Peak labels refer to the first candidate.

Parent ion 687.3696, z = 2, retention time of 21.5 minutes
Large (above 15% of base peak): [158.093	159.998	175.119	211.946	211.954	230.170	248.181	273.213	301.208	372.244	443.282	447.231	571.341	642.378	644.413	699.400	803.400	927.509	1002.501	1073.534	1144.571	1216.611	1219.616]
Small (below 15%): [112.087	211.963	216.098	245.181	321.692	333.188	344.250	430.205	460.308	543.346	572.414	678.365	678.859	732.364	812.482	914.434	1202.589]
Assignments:
immonium R-NH3 112.09
y1-NH3 158.09
y1 175.12
internal-NT 216.10
intact tag 230.17
a1 273.21
b1 301.21
y3 333.19
a2 344.25
b2 372.24
y4-NH3 430.21
b3 443.28
y4 447.23
a4 543.35
b4 571.34
b5 642.38
prec-H2O^2 678.37
prec-NH3^2 678.86
b6 699.40
y7 732.36
y8 803.40
b7 812.48
y9-NH3 914.43
b8 927.51
y10 1002.50
y11 1073.53
Proposed peptide: [TMT6plex]-AAAQAGIDNTGR
Confidence: 99%
Could also be: nothing close
Modified residues: a TMT 6/10/11-plex tag on the N-terminus | Molecular formula: C53[13C]4H97N18[15N]O20 | Calculated monoisotopic mass: 1372.7262 Da | Precursor mass error: -1.1 ppm | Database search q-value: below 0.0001 | Protein's organism: Synechococcus elongatus

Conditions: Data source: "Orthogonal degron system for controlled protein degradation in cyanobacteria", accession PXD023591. The material is from Synechococcus elongatus PCC 7942 = FACHB-805. Acetone precipitation, TFE-assisted reduction/alkylation, trypsin/LysC digestion, C18 StageTip cleanup, TMT labelling and pooling; nanoLC C18 125-min gradient on Q Exactive HF-X, top-15 HCD DDA. The sample: strain: PCC 7942; method: TMT labelling, nanoLC-MS/MS Q Exactive HF-X, HCD DDA; mixed conditions: uninduced, 2 h induced, 4 h induced degron system (3 replicates each). Digested with trypsin.